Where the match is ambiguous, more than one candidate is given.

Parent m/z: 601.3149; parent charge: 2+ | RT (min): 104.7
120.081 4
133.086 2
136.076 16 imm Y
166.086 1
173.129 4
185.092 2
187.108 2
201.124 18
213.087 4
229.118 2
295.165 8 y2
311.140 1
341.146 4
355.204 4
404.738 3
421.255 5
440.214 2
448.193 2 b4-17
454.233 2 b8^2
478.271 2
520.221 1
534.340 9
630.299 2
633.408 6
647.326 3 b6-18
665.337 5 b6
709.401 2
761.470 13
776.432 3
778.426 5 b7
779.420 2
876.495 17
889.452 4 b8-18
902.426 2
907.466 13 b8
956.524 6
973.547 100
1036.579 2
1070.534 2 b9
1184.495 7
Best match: QHQASILEYL [strong]
Elemental formula: C54H84N14O17; Calculated monoisotopic mass: 1200.6139 Da; Mass error: +1.1 ppm; Explained intensity: 20%; Cleavages seen: 4 of 9; Source protein: Centrosomal protein of 104 kDa (CEP104, O60308); Residues: 639-648; Residues the ladder does not order: Q1-I6
Further peaks fit a co-eluting peptide: DLPDQVLRVF (2+, m/z 601.33): y1 (166.086) | b2 (229.118) | y3 (421.255) | y4 (534.340) | y5 (633.408) | y6 (761.470) | y7 (876.495) | y8 (973.547) | b9 (1036.579)

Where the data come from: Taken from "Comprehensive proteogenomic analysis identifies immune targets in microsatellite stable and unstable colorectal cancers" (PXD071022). The biological source of the sample is Homo sapiens. The sample: material: primary tumor tissue (colon); clinical group: colorectal adenocarcinoma; extract: HLA class I peptides (W6/32 immunoprecipitation). Digestion enzyme: none used. Acquisition was done on Orbitrap Ascend.